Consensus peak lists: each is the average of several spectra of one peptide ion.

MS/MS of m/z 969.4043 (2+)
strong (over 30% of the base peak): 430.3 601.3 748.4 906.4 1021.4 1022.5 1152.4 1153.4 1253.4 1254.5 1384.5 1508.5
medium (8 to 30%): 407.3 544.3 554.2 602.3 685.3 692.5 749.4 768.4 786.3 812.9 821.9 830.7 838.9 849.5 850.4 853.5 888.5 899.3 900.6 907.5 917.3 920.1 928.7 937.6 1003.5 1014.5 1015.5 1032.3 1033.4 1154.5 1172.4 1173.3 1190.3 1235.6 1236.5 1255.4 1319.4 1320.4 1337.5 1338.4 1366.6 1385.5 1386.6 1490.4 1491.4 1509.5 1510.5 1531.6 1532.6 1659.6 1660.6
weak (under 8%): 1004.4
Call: MM(ox)QFMTMDGTFGNPASR (confidence 0.90); M(ox)MQFMTMDGTFGNPASR (confidence 0.10)
Same sequence; the site is what is uncertain.
Modifications: oxidation on M2; Formula: C80H124N22O26S4; Matched intensity: 77%; From protein: Cysteine desulfurase IscS (iscS, P0A6B7); Location: 23-39; Organism: Escherichia coli
Annotation, assuming the first:
mz,ion
430.3,y4
544.3,y5
601.3,y6
748.4,y7
849.5,y8
906.4,y9
1021.4,y10
1152.4,y11
1253.4,y12
1384.5,y13
1531.6,y14
554.2,b4
685.3,b5
786.3,b6
917.3,b7
1032.3,b8
1190.3,b10
1337.5,b11
1508.5,b13
899.3,b7-H2O
1172.4,b10-H2O
1319.4,b11-H2O
1490.4,b13-H2O
1659.6,y15 or b15-NH3
602.3,y6 iso1
749.4,y7 iso1
850.4,y8 iso1
907.5,y9 iso1
1022.5,y10 iso1
1033.4,b8 iso1
1153.4,y11 iso1
1254.5,y12 iso1
1338.4,b11 iso1
1385.5,y13 iso1
1491.4,b13-H2O iso1
1509.5,b13 iso1
1532.6,y14 iso1

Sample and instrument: The sample was prepared from Escherichia coli. Note that fragmentation was by CID. MS2 resolution: low (0.5 m/z tolerance).